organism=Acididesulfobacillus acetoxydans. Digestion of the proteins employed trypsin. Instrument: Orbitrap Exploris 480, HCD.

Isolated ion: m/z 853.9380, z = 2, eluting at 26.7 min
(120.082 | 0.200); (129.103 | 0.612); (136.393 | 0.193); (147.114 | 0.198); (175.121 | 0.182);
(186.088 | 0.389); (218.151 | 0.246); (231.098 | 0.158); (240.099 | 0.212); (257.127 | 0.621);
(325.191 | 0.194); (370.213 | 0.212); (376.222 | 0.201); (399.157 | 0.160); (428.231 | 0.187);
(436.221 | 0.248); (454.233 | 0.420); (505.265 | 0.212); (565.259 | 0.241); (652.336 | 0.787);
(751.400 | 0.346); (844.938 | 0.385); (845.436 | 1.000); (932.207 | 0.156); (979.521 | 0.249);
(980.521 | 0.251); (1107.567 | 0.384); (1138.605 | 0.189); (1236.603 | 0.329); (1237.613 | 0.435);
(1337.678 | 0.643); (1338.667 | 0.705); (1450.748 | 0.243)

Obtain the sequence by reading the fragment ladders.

A precursor at m/z 853.9380 with charge 2+ means a neutral mass of 1705.861 Da.

Start at 19.018 (water plus a proton) and follow the y series from the C-terminus:
y1 147.114: +128.096 = K
y2 218.151: +71.037 = A
y4 376.222: +158.071 = tentatively A + S, or G + T, order unknown
y5 505.265: +129.043 = E
y6 652.336: +147.071 = F
y7 751.400: +99.064 = V
y9 979.521: +228.121 = tentatively D + L/I, or E + V, order unknown
y10 1107.567: +128.046 = Q
y11 1236.603: +129.036 = E
y13 1450.748: +214.145 = tentatively L/I + T, order unknown
Final y -> MH+: 256.12 = a mass that would fit Q + Q

b ladder, starting at 1.007 for a proton, read from the N-terminus:
b2 186.088: +185.081 = tentatively A + N, or G + Q, order unknown
b3 257.127: +71.039 = A
b4 370.213: +113.086 = L/I

Between the cleavages of b 370.213 and y 1236.603, by the precursor mass: 101.06 = T

From these steps alone: [185.081]ALTEQ[228.121]VFE[158.071]AK. Leu and Ile weigh the same, so both are written L.

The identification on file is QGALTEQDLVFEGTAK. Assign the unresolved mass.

Gap 185.081 -> QG (185.080)
Gap 228.121 -> DL (228.111)
Gap 158.071 -> GT (158.069)
Whole peptide: calculated 1705.852 Da, measured 1705.861.

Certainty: high, 99%
Matched peaks: 120.082 (F immonium) | 129.103 (y1-H2O) | 147.114 (y1) | 186.088 (b2) | 218.151 (y2) | 231.098 (int(TE)) | 240.099 (b3-NH3) | 257.127 (b3) | 370.213 (b4) | 376.222 (y4) | 454.233 (b5-NH3) | 505.265 (y5) | 652.336 (y6) | 751.400 (y7) | 844.938 (p-H2O++) | 845.436 (p-NH3++) | 979.521 (y9) | 980.521 (y9 isotope) | 1107.567 (y10) | 1236.603 (y11) | 1237.613 (y11 isotope) | 1337.678 (y12) | 1450.748 (y13)